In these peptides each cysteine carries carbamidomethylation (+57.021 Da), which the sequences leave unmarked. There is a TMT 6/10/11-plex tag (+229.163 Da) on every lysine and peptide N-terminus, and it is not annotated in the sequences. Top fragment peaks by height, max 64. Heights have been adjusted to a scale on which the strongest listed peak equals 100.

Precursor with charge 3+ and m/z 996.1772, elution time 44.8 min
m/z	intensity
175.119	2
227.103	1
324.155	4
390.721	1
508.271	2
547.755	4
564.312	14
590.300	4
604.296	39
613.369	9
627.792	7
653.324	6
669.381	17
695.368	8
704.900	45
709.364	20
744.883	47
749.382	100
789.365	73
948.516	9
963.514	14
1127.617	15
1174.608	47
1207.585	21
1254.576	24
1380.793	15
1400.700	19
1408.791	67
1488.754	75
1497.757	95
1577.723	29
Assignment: AGRHEY[Phospho]ALPLAPPEPEYATPIVER isolated at M+1 0.90
Mods: phosphorylation on Y6; Chemical formula: C130[13C]4H207N33[15N]O41P; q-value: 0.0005; Taxon: Homo sapiens; Measured neutral mass: 2985.510 Da (M+1 peak)
Annotation:
y13^2 749.382
y13 1497.757
b11 1488.754
b11^2 744.883
y10 1174.608
b8^2 604.296
b8 1207.585
b10^2 709.364
y12 1400.700
y5 613.369
y8 948.516
PPE internal 324.155
b7^2 547.755
y1 175.119
PE internal 227.103
b5^2 390.721

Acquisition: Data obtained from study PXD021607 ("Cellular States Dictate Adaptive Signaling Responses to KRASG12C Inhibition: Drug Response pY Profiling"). Taxon: Homo sapiens. Cells lysed in denaturing buffer, reduced/alkylated, trypsin digested, desalted; anti-phosphotyrosine (pY-1000) immunoprecipitation, TMT labelling, IMAC enrichment; nanoLC-MS/MS on Q Exactive HF-X with TMT quantification. Conditions of this sample: material: KRAS G12C lung cancer cell lines; genotype: KRAS G12C; extract: phosphotyrosine peptide enrichment (anti-pY-1000 and IMAC). Digestion enzyme: trypsin.